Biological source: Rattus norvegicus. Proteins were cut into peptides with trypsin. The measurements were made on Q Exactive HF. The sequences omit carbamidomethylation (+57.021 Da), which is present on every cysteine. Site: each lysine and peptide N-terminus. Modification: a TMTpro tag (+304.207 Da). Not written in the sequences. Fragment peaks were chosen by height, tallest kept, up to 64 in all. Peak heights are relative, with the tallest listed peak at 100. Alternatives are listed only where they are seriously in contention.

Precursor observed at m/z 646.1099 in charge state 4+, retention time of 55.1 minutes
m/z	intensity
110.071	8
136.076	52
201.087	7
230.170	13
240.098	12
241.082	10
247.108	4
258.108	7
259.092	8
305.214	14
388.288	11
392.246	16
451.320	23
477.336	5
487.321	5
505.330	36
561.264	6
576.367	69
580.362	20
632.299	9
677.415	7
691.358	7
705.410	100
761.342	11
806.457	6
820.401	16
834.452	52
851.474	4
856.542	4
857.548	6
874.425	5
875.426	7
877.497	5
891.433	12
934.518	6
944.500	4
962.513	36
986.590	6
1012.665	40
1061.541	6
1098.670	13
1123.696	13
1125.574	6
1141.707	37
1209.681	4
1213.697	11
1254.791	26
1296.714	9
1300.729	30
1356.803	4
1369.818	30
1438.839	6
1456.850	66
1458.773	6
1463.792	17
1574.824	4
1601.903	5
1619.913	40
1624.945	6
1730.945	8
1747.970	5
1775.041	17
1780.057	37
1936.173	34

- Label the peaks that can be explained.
  451.320,y1
580.362,y2
1012.665,y3
1141.707,y4
1254.791,y5
1369.818,y6
1456.850,y7
1619.913,y8
1747.970,y9
392.246,b1
505.330,b2
576.367,b3
705.410,b4
834.452,b5
962.513,b6
1125.574,b7
1123.696,y4-H2O
1438.839,y7-H2O
1601.903,y8-H2O
1730.945,y9-NH3
487.321,b2-H2O
944.500,b6-H2O
477.336,a2
677.415,a4
806.457,a5
934.518,a6
201.087,int. AE
240.098,int. EQ-H2O
241.082,int. EE-H2O
258.108,int. EQ
259.092,int. EE
136.076,Y immonium
305.214,intact tag

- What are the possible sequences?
  SIAEEQYSDLEKEK - near certain
Probable second peptide in the scan: QEEEAAVLEAGEEAR (3+), giving y5 561.264, y6 632.299, b3 691.358, y7 761.342, b4 820.401, y8 874.425, b5 891.433, b7 1061.541